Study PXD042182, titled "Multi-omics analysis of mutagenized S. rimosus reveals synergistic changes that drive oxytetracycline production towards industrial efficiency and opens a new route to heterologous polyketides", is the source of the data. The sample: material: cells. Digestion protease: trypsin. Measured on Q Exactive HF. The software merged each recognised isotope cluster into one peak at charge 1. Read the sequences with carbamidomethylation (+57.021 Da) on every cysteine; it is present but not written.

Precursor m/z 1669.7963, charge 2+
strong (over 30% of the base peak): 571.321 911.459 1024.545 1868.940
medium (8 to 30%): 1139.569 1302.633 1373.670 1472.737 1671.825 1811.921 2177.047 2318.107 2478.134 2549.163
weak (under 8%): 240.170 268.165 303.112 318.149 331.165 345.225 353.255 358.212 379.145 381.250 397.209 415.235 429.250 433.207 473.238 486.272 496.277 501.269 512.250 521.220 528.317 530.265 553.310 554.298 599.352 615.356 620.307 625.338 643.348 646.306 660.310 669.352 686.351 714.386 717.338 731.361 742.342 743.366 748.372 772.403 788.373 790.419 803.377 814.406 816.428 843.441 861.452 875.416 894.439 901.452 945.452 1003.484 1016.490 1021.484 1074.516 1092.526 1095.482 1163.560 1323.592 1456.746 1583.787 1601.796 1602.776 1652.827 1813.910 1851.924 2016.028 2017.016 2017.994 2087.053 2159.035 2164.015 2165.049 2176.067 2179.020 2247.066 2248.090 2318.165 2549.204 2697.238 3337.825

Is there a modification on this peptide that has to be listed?
No, nothing to report.

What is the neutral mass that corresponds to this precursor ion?
3337.578 Da, the result of (m/z minus 1.00728) times 2.

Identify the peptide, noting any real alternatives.
FDLGPIFACAACFGPLEVAYDLPAGDPEGLR
Conf.: almost certain, 99%

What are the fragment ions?
* 345.225 = y3+
* 571.321 = y5+
* 686.351 = y6+
* 743.366 = y7+
* 814.406 = y8+
* 911.459 = y9+
* 1024.545 = y10+
* 1139.569 = y11+
* 1302.633 = y12+
* 1373.670 = y13+
* 1472.737 = y14+
* 1601.796 = y15+
* 1811.921 = y17+
* 1868.940 = y18+
* 2016.028 = y19+
* 2176.067 = y20+
* 2247.066 = y21+
* 2318.107 = y22+
* 2478.134 = y23+
* 2549.163 = y24+
* 433.207 = b4+
* 530.265 = b5+
* 643.348 = b6+
* 790.419 = b7+
* 861.452 = b8+
* 1021.484 = b9+
* 1092.526 = b10+
* 1163.560 = b11+
* 1323.592 = b12+
* 553.310 = y5-H2O+
* 554.298 = y5-NH3+
* 894.439 = y9-NH3+
* 1583.787 = y15-H2O+
* 1851.924 = y18-NH3+
* 2159.035 = y20-NH3+
* 512.250 = b5-H2O+
* 625.338 = b6-H2O+
* 772.403 = b7-H2O+
* 843.441 = b8-H2O+
* 1003.484 = b9-H2O+
* 1074.516 = b10-H2O+
* 615.356 = a6+
* 268.165 = internal LGP
* 303.112 = internal ACA
* 358.212 = internal PIF
* 379.145 = internal FAC
* 381.250 = internal LGPI
* 397.209 = internal GPLE
* 415.235 = internal GPIF
* 429.250 = internal PIFA
* 2017.016 = y19+ isotope